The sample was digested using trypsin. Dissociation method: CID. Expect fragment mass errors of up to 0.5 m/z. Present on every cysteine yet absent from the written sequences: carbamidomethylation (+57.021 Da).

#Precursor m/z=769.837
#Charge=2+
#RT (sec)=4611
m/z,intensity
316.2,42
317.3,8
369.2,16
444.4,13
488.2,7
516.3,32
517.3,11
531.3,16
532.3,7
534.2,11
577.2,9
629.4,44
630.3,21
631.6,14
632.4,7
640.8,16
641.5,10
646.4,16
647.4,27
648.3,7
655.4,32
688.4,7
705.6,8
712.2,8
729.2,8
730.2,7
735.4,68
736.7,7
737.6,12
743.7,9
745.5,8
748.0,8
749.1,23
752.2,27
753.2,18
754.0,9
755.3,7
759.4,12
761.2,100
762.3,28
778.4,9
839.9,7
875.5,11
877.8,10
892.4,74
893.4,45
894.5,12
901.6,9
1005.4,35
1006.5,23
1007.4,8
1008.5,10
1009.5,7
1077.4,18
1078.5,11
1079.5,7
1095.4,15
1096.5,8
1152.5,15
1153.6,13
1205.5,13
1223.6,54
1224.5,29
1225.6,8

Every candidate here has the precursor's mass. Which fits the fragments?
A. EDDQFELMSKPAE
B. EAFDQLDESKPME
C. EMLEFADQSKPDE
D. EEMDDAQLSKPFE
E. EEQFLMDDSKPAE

E

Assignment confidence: near certain
Explained peaks:
ion	m/z
y(3)	316.2
y(4)	444.4
y(5)	531.3
y(6)	646.4
y(8)	892.4
y(9)	1005.4
y(10)	1152.5
y(11)++	640.8
y(12)++	705.6
b(4)	534.2
b(5)	647.4
b(6)	778.4
b(8)	1008.5
b(9)	1095.4
b(10)	1223.6
b(3)-H2O	369.2
b(4)-H2O	516.3
b(5)-H2O	629.4
b(9)-H2O	1077.4
b(10)-H2O	1205.5
prec-H2O++	761.2
y(5) isotope	532.3
b(5) isotope	648.3
y(9) isotope	1006.5
b(8) isotope	1009.5
b(9) isotope	1096.5
y(10) isotope	1153.6
b(10) isotope	1224.5